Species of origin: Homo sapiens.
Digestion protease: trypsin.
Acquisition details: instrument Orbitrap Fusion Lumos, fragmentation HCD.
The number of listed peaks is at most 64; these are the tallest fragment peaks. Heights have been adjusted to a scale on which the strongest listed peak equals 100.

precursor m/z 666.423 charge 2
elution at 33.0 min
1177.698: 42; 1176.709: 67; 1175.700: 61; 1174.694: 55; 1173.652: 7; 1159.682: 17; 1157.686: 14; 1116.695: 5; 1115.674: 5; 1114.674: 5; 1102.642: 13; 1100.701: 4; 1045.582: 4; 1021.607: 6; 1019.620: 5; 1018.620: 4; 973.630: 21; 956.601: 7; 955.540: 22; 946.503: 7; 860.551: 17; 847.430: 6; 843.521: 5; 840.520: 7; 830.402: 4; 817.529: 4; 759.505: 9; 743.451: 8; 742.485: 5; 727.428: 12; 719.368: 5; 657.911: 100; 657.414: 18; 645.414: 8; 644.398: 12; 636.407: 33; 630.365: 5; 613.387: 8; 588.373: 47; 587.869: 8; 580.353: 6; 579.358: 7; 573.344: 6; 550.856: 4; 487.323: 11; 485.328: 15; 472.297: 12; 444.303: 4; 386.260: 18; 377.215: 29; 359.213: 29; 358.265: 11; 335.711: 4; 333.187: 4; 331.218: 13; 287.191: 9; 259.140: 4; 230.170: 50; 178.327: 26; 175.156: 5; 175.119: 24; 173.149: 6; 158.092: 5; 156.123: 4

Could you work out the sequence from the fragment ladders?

A neutral mass of 1330.831 Da follows from the precursor at m/z 666.423 with charge 2+.

Reading from the C-terminal end, the y series starts at water plus a proton (19.018):
y1 175.119: +156.101 = R
y(n) 759.505: +584.386 = a stretch that the mass alone does not identify
y(n) 860.551: +101.046 = T
y(n) 973.630: +113.079 = L/I
Final y -> MH+: 358.21 = E with the terminal +229.16

From a start of one proton (1.007), the b ions read from the N-terminal end:
b1 359.213: +358.206 = E with the terminal +229.16
b2 472.297: +113.084 = L/I
b3 573.344: +101.047 = T
b4 630.365: +57.021 = G
b6 1100.701: +470.336 = a mass that would fit K(+229.16) + L/I
Delta mass, final b ion to full peptide (MH+ minus water): 213.13 = a mass that would fit G + R, or N + V

Across the two ladders, b 1100.701 to the complement of y 175.119: 57.03 = G

Combined: (+229.16)-ELTG[gap 470.336]GR. These steps give only the mass of each gap. I and L are not distinguished.

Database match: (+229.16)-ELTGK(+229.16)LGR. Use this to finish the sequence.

470.336 = K(+229.16)L (calculated 470.342)
Whole peptide: calculated 1330.834 Da, measured 1330.831.

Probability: 98%
Fragment ions: 158.09 -> y1-NH3+ | 175.12 -> y1+ | 230.17 -> cleaved tag | 331.22 -> a1+ | 359.21 -> b1+ | 444.30 -> a2+ | 472.30 -> b2+ | 487.32 -> y7++ | 550.86 -> b6++ | 573.34 -> b3+ | 630.37 -> b4+ | 657.41 -> p-H2O++ | 657.91 -> p-NH3++ | 742.49 -> y5-NH3+ | 759.51 -> y5+ | 843.52 -> y6-NH3+ | 860.55 -> y6+ | 956.60 -> y7-NH3+ | 973.63 -> y7+ | 1100.70 -> b6+
Probably mixed in: (+229.16)-GVVQGGLDTTR (2+), giving 377.22 -> y3+ | 386.26 -> b2+ | 485.33 -> b3+ | 613.39 -> b4+ | 719.37 -> y7+ | 727.43 -> b6+ | 847.43 -> y8+ | 955.54 -> b8+